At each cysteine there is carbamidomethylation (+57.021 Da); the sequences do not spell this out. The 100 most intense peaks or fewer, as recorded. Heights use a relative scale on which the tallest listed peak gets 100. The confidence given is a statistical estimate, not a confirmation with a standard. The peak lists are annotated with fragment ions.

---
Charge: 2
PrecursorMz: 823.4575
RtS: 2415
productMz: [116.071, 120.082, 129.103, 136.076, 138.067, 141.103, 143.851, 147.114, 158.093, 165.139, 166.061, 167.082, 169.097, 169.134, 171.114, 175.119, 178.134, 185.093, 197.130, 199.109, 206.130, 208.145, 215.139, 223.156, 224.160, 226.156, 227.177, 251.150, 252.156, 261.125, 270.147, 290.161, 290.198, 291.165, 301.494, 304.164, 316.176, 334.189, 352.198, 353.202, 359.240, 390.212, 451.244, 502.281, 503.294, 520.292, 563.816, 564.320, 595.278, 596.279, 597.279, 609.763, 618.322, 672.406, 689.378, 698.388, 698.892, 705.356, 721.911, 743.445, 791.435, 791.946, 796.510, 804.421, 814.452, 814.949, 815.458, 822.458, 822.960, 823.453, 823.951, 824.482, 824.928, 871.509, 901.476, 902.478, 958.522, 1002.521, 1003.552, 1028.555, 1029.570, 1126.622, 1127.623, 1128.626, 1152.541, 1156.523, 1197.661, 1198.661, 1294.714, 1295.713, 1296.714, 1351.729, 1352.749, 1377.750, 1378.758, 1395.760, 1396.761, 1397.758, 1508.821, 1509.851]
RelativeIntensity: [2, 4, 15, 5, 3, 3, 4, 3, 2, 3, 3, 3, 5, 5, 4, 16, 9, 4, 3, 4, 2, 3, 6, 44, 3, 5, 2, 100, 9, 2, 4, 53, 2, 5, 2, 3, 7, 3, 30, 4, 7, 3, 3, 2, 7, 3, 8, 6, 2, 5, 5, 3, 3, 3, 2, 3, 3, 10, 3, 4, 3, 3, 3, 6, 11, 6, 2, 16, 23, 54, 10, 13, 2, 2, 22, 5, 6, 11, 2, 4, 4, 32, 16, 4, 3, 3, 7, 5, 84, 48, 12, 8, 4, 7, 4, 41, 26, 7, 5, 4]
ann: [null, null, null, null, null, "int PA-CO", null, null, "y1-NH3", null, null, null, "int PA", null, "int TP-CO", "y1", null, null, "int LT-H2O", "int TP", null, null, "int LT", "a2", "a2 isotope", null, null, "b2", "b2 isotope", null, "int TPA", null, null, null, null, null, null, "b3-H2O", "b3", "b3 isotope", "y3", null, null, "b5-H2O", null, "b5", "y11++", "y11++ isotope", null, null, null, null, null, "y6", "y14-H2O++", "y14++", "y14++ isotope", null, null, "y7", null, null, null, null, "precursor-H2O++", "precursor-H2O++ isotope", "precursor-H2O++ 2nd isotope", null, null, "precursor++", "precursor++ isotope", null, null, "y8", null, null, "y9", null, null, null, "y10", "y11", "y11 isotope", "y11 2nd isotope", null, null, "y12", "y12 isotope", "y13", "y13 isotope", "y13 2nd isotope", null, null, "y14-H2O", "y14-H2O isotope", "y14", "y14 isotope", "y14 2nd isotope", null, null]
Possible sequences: {"HLTPAPASQAAIEALR": 0.99}
Mods: none
Chemical formula: C72H120N22O22
Precursor mass error: +3.5 ppm
Intensity explained: 67%
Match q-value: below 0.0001
From protein: Histidine ammonia-lyase (hutH, A0ABY6IHZ8)
Location: 457-472
Species: Streptomyces peucetius
Order not shown by the fragments: H1-L2, A11-E13, A14-L15

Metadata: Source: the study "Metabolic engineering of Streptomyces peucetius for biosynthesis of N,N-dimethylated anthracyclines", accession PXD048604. Species sampled: Streptomyces peucetius subsp. caesius. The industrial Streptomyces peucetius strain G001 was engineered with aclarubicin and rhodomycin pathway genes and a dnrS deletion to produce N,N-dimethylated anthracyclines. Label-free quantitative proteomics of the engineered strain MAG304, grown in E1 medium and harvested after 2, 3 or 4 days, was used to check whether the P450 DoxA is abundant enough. Proteolysis was carried out with trypsin. The instrument in this experiment was Q Exactive HF; ions were fragmented by HCD.